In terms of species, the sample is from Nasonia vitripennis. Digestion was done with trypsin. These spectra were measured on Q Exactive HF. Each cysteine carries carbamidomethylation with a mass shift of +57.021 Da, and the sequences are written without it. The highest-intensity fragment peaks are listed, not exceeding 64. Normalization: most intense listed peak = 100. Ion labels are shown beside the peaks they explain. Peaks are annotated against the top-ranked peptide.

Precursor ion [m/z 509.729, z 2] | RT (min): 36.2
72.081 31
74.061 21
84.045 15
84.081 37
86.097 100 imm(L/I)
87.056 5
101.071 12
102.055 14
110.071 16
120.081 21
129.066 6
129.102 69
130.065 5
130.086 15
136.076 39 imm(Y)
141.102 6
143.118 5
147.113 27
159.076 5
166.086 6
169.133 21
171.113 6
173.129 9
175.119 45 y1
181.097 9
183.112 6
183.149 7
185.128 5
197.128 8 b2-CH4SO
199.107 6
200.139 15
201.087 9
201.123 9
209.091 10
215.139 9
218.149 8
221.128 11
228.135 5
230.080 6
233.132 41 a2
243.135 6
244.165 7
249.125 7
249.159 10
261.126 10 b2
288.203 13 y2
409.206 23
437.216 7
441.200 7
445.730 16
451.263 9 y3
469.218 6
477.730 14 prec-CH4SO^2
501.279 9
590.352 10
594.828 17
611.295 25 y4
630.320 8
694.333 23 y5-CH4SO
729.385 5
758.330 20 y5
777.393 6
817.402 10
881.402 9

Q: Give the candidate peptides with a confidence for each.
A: M[Oxidation]LM[Oxidation]CYLR, 99%

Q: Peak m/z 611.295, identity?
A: Ion: y4. m/z: 611.295. Corresponds to the last 4 residues (CYLR), charge 1+.

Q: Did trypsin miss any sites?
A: No.

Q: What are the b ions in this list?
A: b2.

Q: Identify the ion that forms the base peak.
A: m/z 86.097 is labelled imm(L/I), which refers to the immonium ion of leucine or isoleucine.